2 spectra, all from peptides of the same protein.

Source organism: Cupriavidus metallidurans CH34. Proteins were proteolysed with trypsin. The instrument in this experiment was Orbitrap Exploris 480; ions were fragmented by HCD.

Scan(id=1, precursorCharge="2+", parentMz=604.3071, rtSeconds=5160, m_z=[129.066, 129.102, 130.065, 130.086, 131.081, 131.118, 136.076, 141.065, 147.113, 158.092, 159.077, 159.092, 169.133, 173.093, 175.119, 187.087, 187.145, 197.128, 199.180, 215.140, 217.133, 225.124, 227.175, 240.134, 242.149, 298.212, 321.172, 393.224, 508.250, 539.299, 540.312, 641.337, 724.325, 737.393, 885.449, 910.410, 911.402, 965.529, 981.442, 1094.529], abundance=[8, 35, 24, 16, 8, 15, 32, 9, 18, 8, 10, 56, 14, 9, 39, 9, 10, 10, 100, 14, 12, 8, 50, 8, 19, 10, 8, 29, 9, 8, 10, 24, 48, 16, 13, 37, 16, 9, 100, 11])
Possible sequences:
1. IIAWSEDFAR (confidence 99%)
Fragment assignments:
- 199.180: a2
- 981.442: y8
- 159.092: immonium W
- 227.175: b2
- 724.325: y6
- 175.119: y1
- 910.410: y7
- 393.224: y3
- 1094.529: y9
- 298.212: b3
- 508.250: y4
- 158.092: y1-NH3

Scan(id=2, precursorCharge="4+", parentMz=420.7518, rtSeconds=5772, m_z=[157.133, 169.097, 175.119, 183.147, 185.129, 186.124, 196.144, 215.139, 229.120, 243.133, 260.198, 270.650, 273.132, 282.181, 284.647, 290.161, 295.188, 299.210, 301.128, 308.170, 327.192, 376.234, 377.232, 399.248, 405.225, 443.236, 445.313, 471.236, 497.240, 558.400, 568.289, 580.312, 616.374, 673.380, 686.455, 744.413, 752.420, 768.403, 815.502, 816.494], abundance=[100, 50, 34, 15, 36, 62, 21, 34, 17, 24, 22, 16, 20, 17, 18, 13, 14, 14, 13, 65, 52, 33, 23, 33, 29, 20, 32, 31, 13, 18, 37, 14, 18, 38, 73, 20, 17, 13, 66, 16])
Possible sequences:
1. GLHYPIALEGALK[Carbamidomethyl]LK (confidence 85%)
2. GLHYPIALEGALKLK[Carbamidomethyl] (confidence 5%)
Fragment assignments, taking the likeliest candidate:
- 686.455: y6
- 815.502: y7
- 308.170: b3
- 568.289: b5
- 399.248: y7-H2O 2+
- 445.313: y3
- 471.236: b4
- 260.198: y2
- 558.400: y4
- 284.647: b5 2+
- 752.420: b7
- 282.181: internal PIA
- 290.161: b3-H2O

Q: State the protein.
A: Glutamine--fructose-6-phosphate aminotransferase [isomerizing] (glmS, Q1LS03).

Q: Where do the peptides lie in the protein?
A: IIAWSEDFAR (458-467), GLHYPIALEGALKLK (477-491).

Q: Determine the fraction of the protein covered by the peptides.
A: Out of 612 residues, 25; that is 4%.